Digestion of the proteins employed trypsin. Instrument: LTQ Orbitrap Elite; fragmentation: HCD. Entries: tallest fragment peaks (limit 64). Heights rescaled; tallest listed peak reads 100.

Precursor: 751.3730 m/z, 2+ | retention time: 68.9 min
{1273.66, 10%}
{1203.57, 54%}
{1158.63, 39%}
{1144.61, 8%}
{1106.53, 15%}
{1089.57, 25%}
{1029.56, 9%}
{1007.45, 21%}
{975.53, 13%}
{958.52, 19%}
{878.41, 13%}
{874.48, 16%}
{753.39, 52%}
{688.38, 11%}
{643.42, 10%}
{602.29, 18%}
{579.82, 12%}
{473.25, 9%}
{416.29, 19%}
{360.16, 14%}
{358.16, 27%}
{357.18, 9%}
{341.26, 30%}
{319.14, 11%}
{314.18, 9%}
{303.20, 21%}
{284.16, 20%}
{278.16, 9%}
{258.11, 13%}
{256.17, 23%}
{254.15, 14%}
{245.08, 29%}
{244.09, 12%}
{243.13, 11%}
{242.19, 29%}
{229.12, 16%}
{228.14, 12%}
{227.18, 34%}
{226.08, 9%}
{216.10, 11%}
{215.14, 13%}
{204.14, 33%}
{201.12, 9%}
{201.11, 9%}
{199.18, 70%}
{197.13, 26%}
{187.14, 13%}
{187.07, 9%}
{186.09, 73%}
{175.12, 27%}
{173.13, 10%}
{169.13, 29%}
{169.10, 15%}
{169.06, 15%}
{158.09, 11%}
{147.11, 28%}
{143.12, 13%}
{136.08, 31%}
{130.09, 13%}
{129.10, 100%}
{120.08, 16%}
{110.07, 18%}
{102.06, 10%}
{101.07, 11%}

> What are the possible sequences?
ANIPVEEENISMR - 99%

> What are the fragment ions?
186.09: b2, 1203.57: y10, 358.16: int(VEE), 175.12: y1, 1007.45: y8, 602.29: y10^2+, 169.06: b2-NH3, 1106.53: y9, 878.41: y7, 158.09: a2, 102.06: immonium E, 357.18: int(ENI)
Further peaks fit a co-eluting peptide: IIENAGEEGAVIVGK (2+), giving 147.11: y1, 204.14: y2, 227.18: b2, 303.20: y3, 416.29: y4, 643.42: y7, 958.52: y10, 1029.56: y11